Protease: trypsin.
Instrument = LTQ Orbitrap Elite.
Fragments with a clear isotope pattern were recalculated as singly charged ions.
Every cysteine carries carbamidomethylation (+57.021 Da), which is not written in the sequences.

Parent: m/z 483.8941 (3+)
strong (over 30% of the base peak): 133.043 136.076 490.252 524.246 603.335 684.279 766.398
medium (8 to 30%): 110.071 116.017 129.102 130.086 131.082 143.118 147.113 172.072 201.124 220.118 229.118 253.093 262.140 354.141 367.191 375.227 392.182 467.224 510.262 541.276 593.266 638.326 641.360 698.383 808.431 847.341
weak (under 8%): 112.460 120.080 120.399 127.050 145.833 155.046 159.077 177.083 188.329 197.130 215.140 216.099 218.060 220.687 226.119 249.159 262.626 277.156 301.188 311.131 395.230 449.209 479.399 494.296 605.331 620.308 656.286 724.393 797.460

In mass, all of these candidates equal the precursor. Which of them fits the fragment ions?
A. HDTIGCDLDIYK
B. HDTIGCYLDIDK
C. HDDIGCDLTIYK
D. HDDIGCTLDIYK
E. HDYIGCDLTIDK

B: HDTIGCYLDIDK.

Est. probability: 0.99
Matched peaks:
147.113,y1
262.140,y2
375.227,y3
490.252,y4
603.335,y5
766.398,y6
253.093,b2
127.050,b2 2+
354.141,b3
467.224,b4
524.246,b5
262.626,b5 2+
684.279,b6
847.341,b7
129.102,y1-H2O
130.086,y1-NH3
449.209,b4-H2O
656.286,a6
197.130,internal TI-H2O
201.124,internal LD-CO
215.140,internal TI
218.060,internal GC
229.118,internal LD
249.159,internal YL-CO
277.156,internal YL
392.182,internal YLD
110.071,immonium H
133.043,immonium C(cam)
136.076,immonium Y